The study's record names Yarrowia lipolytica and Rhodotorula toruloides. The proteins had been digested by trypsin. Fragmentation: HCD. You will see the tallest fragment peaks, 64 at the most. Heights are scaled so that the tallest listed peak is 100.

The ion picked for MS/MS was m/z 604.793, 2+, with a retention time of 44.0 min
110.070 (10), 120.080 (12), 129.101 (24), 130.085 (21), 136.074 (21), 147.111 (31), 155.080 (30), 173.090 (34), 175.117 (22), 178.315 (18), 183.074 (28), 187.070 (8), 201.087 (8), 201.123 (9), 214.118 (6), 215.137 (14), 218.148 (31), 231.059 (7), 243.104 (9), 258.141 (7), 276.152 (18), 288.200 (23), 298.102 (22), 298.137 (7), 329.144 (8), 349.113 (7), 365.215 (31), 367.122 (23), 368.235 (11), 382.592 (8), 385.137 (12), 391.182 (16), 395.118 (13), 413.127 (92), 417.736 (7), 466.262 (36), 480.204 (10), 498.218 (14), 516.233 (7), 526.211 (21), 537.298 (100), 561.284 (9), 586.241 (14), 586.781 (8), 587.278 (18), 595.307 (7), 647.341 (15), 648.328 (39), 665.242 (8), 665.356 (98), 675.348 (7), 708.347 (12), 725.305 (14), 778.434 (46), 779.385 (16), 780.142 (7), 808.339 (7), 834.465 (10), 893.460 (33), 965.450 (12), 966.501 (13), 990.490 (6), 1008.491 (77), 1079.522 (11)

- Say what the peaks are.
  147.111 y1+ +K; 218.148 y2+ +A; 365.215 y3+ +F; 466.262 y4+ +T; 537.298 y5+ +A; 665.356 y6+ +Q; 778.434 y7+ +L; 893.460 y8+ +D; 1008.491 y9+ +D; 1079.522 y10+ +A; 201.087 b2+ +EA; 129.101 y1-H2O+; 130.085 y1-NH3+; 201.123 y2-NH3+; 647.341 y6-H2O+; 648.328 y6-NH3+; 990.490 y9-H2O+; 183.074 b2-H2O+; 298.102 b3-H2O+; 413.127 b4-H2O+; 526.211 b5-H2O+; 725.305 b7-H2O+; 173.090 a2+; 187.070 AD internal; 231.059 DD internal; 120.080 Imm-F

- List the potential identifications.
  EADDLQATFAK
ID confidence: 99%
Runners-up: none close

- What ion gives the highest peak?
  For m/z 537.298, the assignment is y5+: the last 5 residues (ATFAK), charge 1+.